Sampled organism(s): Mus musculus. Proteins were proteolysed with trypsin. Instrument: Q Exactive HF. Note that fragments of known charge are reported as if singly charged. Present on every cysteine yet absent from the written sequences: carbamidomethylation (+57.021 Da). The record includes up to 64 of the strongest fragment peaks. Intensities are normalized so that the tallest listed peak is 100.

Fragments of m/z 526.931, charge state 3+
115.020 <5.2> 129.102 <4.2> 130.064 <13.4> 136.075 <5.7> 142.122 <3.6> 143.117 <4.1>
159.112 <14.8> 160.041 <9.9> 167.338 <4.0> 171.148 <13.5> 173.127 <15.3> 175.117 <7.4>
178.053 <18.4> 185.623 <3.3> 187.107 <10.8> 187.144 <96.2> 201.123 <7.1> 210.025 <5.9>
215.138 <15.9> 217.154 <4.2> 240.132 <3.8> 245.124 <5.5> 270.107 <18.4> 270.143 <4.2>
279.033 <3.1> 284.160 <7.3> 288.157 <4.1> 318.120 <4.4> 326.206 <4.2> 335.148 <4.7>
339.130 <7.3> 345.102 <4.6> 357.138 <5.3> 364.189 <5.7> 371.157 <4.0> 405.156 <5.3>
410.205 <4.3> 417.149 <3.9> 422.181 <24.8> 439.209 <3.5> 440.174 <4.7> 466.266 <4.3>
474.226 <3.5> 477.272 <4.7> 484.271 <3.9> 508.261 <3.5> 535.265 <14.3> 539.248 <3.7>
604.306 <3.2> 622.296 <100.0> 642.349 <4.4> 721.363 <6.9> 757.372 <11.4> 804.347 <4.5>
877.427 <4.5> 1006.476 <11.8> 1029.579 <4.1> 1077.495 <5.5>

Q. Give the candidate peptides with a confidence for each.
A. {"TLSVTPGDSVSLSCR": "99%"}

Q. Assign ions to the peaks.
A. y1 = 175.117, y2 = 335.148, y3 = 422.181, y4 = 535.265, y5 = 622.296, y6 = 721.363, y10 = 1077.495, y10++ = 539.248, b2 = 215.138, y2-NH3 = 318.120, y3-NH3 = 405.156, b3-H2O = 284.160, b5-H2O = 484.271, a2 = 187.144, int SV-CO = 159.112, int LS-CO = 173.127, int SV = 187.107, int LS = 201.123, int PGD = 270.107, int PGDS = 357.138, int TPGD = 371.157

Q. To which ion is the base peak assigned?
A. The peak at m/z 622.296 is the ion y5, which here means the last 5 residues (SLSCR), charge 1+.